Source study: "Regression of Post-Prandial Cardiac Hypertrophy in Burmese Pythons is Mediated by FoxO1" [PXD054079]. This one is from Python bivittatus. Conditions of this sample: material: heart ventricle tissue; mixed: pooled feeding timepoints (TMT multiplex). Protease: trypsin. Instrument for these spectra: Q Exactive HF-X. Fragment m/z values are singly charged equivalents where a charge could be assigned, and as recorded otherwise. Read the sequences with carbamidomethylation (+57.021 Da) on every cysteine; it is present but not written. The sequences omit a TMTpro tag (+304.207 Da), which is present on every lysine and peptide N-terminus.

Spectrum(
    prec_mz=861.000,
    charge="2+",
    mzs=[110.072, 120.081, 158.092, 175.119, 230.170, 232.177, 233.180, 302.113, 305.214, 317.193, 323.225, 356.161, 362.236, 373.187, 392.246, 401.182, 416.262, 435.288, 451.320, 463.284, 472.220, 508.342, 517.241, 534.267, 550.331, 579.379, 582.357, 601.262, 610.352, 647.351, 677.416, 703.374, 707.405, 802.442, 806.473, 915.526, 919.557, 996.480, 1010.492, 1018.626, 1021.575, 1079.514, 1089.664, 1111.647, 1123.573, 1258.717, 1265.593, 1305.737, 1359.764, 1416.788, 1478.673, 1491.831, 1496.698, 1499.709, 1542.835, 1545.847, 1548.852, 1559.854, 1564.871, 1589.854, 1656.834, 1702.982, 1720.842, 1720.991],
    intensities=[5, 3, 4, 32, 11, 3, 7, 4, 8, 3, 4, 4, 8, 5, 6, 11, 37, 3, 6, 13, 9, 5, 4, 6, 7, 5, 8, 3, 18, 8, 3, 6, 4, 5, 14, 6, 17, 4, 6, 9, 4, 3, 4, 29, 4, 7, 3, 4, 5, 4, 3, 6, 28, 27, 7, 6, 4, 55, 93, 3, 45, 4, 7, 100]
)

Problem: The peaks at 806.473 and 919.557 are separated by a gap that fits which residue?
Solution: A gap of 113.084 fits leucine or isoleucine (L/I), residue mass 113.084.

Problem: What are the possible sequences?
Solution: GTFPVLVATDVAAR
Posterior probability: 0.99
Not ruled out: none

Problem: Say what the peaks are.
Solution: immonium F (120.081) | y1-NH3 (158.092) | y1 (175.119) | whole tag (305.214) | y3 (317.193) | b1 (362.236) | y4 (416.262) | a2 (435.288) | b2 (463.284) | a3 (582.357) | b3 (610.352) | y7 (703.374) | b4 (707.405) | y8 (802.442) | b5 (806.473) | y9 (915.526) | b6 (919.557) | b7 (1018.626) | b8 (1089.664) | y11 (1111.647) | y12 (1258.717) | b10 (1305.737) | y13 (1359.764) | precursor (1720.991)

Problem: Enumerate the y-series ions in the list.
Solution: y1, y3, y4, y7, y8, y9, y11, y12 and y13.

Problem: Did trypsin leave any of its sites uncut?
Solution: None.